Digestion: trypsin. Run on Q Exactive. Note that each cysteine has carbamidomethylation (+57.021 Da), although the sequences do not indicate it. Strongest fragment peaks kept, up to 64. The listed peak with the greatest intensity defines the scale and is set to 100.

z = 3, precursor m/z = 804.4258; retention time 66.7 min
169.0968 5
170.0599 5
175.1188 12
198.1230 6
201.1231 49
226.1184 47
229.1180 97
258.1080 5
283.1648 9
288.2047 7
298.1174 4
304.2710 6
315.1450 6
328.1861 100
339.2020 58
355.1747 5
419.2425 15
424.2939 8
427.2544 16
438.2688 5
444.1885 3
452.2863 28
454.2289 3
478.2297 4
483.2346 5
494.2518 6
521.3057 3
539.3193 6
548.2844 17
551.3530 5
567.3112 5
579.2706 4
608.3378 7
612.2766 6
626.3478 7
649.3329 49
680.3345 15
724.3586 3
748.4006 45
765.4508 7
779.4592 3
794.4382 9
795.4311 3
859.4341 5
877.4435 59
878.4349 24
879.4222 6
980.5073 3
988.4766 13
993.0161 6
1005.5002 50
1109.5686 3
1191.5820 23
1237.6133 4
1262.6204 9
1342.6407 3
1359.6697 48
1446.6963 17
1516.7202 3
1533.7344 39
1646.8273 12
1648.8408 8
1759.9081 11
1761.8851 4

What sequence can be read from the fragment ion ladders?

The precursor ion at m/z 804.4258 carries charge 3+, so its neutral mass is 2410.256 Da.

y fragments, read from the C-terminus, starting with one water and one proton (19.018):
y1 175.1188: +156.1010 = R
y2 288.2047: +113.0859 = L/I
y3 419.2425: +131.0378 = M
y4 548.2844: +129.0419 = E
y5 649.3329: +101.0485 = T
y6 748.4006: +99.0677 = V
y7 877.4435: +129.0429 = E
y8 1005.5002: +128.0567 = Q
y9 1191.5820: +186.0818 = W
y10 1262.6204: +71.0384 = A
y11 1359.6697: +97.0493 = P
y12 1446.6963: +87.0266 = S
y13 1533.7344: +87.0381 = S
y14 1646.8273: +113.0929 = L/I
y15 1759.9081: +113.0808 = L/I
What remains between the final y ion and the whole peptide (MH+)? 651.35 = an unread stretch

b ladder, read from the N-terminal end, beginning with a proton (1.007):
b2 229.1180: +228.1107 = a gap that may be D + L/I, or E + V, or M + P (this step gives no order)
b3 328.1861: +99.0681 = V
b4 427.2544: +99.0683 = V
b? 765.4508: +338.1964 = an unread stretch

From b 427.2544, y 1759.9081 and the neutral mass: 225.11 = a gap that may be P + Q (this step gives no order)

Putting the steps together: <228.1107>VV<225.11>LLSSPAWQEVTEMLR. This is not a full sequence. Mass does not tell L from I, so L stands for either.

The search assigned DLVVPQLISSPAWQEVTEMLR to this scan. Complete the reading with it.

228.1107 Da is DL, whose residues add up to 228.111.
225.11 Da is PQ, whose residues add up to 225.111.
The peptide's calculated mass is 2410.257 Da.

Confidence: high, 99%
Annotation:
169.10	int. PA
175.12	y1
198.12	int. PQ-28
201.12	a2
226.12	int. PQ
229.12	b2
258.11	int. QE
288.20	y2
315.15	int. WQ
328.19	b3
339.20	int. PQL
355.17	int. PAW
419.24	y3
427.25	b4
438.27	int. VPQL
444.19	int. WQE
452.29	int. PQLI
483.23	int. PAWQ
494.25	y8-18^2
539.32	int. PQLIS
548.28	y4
612.28	int. PAWQE
626.35	int. PQLISS
649.33	y5
680.33	y11^2
748.40	y6
765.45	b7
859.43	y7-18
877.44	y7
988.48	y8-17
993.02	y17^2
1005.50	y8
1191.58	y9
1262.62	y10
1342.64	y11-17
1359.67	y11
1446.70	y12
1516.72	y13-17
1533.73	y13
1646.83	y14
1759.91	y15